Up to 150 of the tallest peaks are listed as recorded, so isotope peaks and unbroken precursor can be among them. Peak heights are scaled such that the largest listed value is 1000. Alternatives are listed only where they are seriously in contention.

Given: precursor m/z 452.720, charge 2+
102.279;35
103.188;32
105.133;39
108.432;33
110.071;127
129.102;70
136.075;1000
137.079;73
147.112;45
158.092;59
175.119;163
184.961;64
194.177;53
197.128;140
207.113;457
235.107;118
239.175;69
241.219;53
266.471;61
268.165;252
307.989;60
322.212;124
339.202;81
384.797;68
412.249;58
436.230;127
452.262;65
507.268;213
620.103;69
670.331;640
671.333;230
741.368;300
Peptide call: YAYANFR - 99%
Taxon: Flavobacterium johnsoniae; Neutral mass: 903.425 Da; Order not fixed by the main ion series: N5-F6
Explained peaks:
136.075: immonium Y
137.079: immonium Y 13C
158.092: y1-NH3
175.119: y1
207.113: a2
235.107: b2
436.230: y3
507.268: y4
670.331: y5
671.333: y5 13C
741.368: y6

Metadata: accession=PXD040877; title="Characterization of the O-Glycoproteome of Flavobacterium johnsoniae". The sample material stems from Flavobacterium johnsoniae UW101. Cleaved with trypsin. MS/MS acquired on Orbitrap Fusion Lumos.